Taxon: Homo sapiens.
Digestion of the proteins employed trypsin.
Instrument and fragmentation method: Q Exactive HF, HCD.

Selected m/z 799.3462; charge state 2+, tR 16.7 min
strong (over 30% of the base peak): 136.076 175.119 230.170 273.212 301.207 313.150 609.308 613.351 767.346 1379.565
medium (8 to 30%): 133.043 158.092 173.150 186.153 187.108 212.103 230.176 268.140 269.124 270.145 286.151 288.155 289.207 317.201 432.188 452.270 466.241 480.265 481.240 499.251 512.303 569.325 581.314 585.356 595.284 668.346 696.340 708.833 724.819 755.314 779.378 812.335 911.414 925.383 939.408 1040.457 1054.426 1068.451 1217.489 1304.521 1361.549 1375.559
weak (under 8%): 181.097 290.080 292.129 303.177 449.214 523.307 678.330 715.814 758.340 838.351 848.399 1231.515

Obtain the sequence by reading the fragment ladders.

Converting the precursor at m/z 799.3462 (2+) to neutral mass gives 1596.678 Da.

y-ion series, C-terminus onward, starting at 19.018 (water plus a proton):
y1 175.119: +156.101 = R
y2 303.177: +128.058 = Q
y3 466.241: +163.064 = Y
y4 595.284: +129.043 = E
y5 755.314: +160.030 = C(+57.02)
How far from the last y ion to MH+? 842.37 = an unresolved gap

Reading the b ions from the N-terminus, with a proton (1.007) as the start:
b1 317.201: +316.194 = S with the terminal +229.16
b2 480.265: +163.064 = Y
b3 609.308: +129.043 = E
b4 696.340: +87.032 = S

Joining the ladders at b 696.340 and y 755.314: 147.04 = M(+15.99)

[TMT6plex]-SYESM[Oxidation]C[Carbamidomethyl]EYQR is the matched peptide, and its calculated mass is 1596.675 Da.

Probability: 0.99
Assigned peaks:
175.119	y1
303.177	y2
466.241	y3
595.284	y4
755.314	y5
317.201	b1
480.265	b2
609.308	b3
696.340	b4
158.092	y1-NH3
286.151	y2-NH3
449.214	y3-NH3
838.351	y6-CH4SO
925.383	y7-CH4SO
1054.426	y8-CH4SO
1217.489	y9-CH4SO
678.330	b4-H2O
779.378	b5-CH4SO
939.408	b6-CH4SO
1068.451	b7-CH4SO
1231.515	b8-CH4SO
289.207	a1
452.270	a2
581.314	a3
668.346	a4
767.346	parent-CH4SO^2+
133.043	immonium C(cam)
136.076	immonium Y
230.170	tag ion